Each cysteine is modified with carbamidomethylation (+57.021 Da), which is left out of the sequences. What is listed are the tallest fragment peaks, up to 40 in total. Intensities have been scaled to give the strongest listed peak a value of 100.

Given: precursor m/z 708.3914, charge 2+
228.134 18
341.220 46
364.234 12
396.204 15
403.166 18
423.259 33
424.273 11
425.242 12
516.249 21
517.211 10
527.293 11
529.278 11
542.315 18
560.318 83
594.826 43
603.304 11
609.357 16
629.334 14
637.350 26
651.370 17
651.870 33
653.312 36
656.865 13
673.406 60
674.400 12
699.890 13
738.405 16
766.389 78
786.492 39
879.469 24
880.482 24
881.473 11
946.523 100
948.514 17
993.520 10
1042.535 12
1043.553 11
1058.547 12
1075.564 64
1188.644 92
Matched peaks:
m/z 423.259: y3 +LYK
m/z 560.318: y4 +H
m/z 673.406: y5 +I
m/z 786.492: y6 +I
m/z 946.523: y7 +C
m/z 1075.564: y8 +E
m/z 1188.644: y9 +L
m/z 594.826: y9(2+)
m/z 651.370: y10(2+) +I
m/z 228.134: b2 +NI
m/z 341.220: b3 +L
m/z 993.520: b8
m/z 1058.547: y8-NH3
m/z 529.278: y8-H2O(2+)
m/z 699.890: parent-NH3(2+)
m/z 364.234: int. IIH
m/z 403.166: int. LEC
m/z 516.249: int. ILEC
ID: NILECIIHLYK, 0.99
Mods: only the fixed ones
Molecular formula: C65H106N16O17S
Backbone bonds with an ion: 8 of 10
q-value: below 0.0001
Neutral mass: 1414.768 Da

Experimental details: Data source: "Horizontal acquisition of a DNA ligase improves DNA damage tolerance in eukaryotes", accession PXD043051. Source organism: Adineta vaga. Sample details: material: whole animal soluble protein extract. Proteins were cut into peptides with trypsin. The instrument in this experiment was timsTOF Pro.